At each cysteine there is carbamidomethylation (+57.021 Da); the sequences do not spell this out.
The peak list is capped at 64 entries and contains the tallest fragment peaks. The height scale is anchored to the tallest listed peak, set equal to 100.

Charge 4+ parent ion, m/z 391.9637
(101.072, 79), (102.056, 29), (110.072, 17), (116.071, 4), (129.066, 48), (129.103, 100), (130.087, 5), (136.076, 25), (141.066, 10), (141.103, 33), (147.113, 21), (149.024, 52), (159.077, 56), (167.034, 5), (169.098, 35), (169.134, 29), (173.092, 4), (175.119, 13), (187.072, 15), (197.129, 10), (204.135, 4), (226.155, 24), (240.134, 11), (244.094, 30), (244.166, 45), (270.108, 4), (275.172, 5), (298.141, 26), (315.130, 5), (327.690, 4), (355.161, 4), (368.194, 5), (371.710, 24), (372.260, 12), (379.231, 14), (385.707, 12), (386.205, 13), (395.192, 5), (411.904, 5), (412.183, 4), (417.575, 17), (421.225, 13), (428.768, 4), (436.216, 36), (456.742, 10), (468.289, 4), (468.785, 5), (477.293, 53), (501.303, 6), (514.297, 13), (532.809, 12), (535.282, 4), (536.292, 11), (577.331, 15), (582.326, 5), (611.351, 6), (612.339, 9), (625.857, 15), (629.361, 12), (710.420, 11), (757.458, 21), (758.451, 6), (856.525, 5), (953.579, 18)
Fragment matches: 129.10 y1-18; 101.07 a2; 159.08 internal AD-28; 477.29 y8^2+; 129.07 b2; 244.17 y2; 169.10 internal AP; 141.10 internal AP-28; 244.09 b3; 169.13 internal PV-28; 102.06 imm E; 298.14 internal PAE; 226.16 y2-18; 757.46 y6; 147.11 y1; 953.58 y8; 417.58 y11^3+; 187.07 internal AD; 625.86 y11^2+; 577.33 y10^2+; 379.23 y6^2+; 514.30 internal KQEK; 386.21 internal KQE; 532.81 y9-18^2+; 629.36 y5; 372.26 y3; 710.42 internal PVKQEK; 240.13 internal APA; 197.13 internal PV; 612.34 y5-17; 611.35 y5-18; 501.30 y4; 582.33 internal PVKQE; 856.53 y7; 130.09 y1-17; 395.19 internal PAEP; 368.19 internal KQE-18; 315.13 b4; 428.77 y7^2+; 468.29 y8-18^2+; 412.18 b5; 355.16 internal ADAP
Peptide call: GADAPAEPVKQEKPK
P(correct): 0.99
Other possibilities: none
Mods: none; Calculated monoisotopic mass: 1563.8257 Da; Precursor error: +0.0 ppm; Bonds covered: 12 of 14; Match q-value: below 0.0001; Source protein: glutamate--tRNA ligase (NCU08894, Q1K698); Residues: 448-462; Measured neutral mass: 1563.826 Da

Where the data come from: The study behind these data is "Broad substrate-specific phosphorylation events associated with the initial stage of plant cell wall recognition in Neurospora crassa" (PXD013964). Taxon: Neurospora crassa. The study asks how Neurospora crassa changes protein phosphorylation in the first minutes after sensing plant cell wall-related sugars. Sucrose-grown wild-type mycelium was starved briefly, then shifted for 2 min to D-galacturonic acid plus L-rhamnose, D-glucose, D-xylose, cellobiose or glucomannodextrins, or kept for 1 h without carbon, with 4 biological replicates. Global proteome and IMAC-enriched phosphoproteome were measured label-free. Sample details: strain: FGSC 2489; genotype: wild type; medium: Vogel's salts, pre-grown on 2% sucrose; treatment: cellobiose; dose: 0.5%; time: 2 minute. The sample was digested using trypsin. Instrument | Q Exactive.